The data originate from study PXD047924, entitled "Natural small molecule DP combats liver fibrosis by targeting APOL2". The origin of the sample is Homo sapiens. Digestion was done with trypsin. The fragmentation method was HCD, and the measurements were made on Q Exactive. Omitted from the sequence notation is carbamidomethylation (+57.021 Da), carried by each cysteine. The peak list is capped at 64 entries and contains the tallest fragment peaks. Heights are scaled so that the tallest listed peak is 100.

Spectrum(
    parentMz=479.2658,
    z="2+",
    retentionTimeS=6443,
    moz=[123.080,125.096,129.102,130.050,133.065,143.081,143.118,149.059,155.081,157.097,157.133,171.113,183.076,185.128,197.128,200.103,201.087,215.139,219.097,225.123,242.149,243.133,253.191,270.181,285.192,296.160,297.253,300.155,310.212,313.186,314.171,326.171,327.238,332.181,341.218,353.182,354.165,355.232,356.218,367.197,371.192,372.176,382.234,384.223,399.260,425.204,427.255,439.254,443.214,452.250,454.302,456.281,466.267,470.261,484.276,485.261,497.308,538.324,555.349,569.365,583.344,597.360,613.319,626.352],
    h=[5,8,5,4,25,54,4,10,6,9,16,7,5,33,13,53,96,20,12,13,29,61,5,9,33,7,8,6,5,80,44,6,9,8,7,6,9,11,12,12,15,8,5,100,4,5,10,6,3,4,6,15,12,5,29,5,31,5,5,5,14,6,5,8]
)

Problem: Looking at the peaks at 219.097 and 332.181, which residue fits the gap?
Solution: Spacing 113.084 -> leucine or isoleucine (L/I), residue mass 113.084.

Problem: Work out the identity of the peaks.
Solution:
mz,ion
219.097,y2
332.181,y3
143.081,b1
200.103,b2
313.186,b3
384.223,b4
497.308,b5
626.352,b6
201.087,y2-H2O
314.171,y3-H2O
443.214,y4-H2O
285.192,a3
470.261,p-H2O(2+)
143.118,internal-GL-CO
157.133,internal-LA-CO
171.113,internal-GL
185.128,internal-LA
215.139,internal-LE-CO
225.123,internal-LE-H2O
242.149,internal-GLA
243.133,internal-LE
354.165,internal-ELE-H2O
355.232,internal-GLAL
356.218,internal-LEL
372.176,internal-ELE
427.255,internal-LALE
485.261,internal-LELE

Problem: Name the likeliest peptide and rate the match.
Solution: [Carbamyl]-VGLALELEA
Posterior probability: 90%

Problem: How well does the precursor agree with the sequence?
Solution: The calculated m/z equals 479.2662; accordingly, the error equals -0.9 ppm.

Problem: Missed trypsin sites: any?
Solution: No site was missed.